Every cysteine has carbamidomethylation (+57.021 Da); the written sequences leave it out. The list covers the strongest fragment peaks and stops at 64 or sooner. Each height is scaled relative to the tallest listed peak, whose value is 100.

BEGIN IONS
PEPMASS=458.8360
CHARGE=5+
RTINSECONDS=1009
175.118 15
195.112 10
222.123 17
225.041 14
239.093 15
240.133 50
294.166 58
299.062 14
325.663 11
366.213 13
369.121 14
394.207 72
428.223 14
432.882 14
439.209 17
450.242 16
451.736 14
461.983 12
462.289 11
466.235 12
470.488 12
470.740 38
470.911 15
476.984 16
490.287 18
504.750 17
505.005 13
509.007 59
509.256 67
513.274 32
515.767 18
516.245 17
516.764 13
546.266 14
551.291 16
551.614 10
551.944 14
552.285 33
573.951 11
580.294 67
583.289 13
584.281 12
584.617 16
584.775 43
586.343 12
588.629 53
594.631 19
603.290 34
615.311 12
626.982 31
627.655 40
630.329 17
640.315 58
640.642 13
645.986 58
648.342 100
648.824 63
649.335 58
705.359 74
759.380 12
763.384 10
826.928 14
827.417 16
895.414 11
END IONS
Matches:
1) EKPGPEDKLHEQCRPWRK, confident, 99%
Monoisotopic mass: 2289.1437 Da
Error: -0.0 ppm
Bond coverage: 11 of 17
Taxon: Homo sapiens
Order taken from the database: E1-P3, C13-R14, P15-K18
Marked peaks: {"586.343": "y4", "451.736": "y6^2+", "515.767": "y7^2+", "580.294": "y8^2+", "648.824": "y9^2+", "432.882": "y9^3+", "705.359": "y10^2+", "513.274": "y11^3+", "826.928": "y12^2+", "551.614": "y12^3+", "594.631": "y13^3+", "626.982": "y14^3+", "645.986": "y15^3+", "640.315": "y9-17^2+", "240.133": "b2-18", "394.207": "b4-18", "551.944": "y12^3+ isotope"}

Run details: Organism of origin: Homo sapiens. Experimental condition: material: urine; method: MStern blot, Q Exactive, 75 min gradient, DDA. Cleavage enzyme: trypsin. Fragmentation = HCD.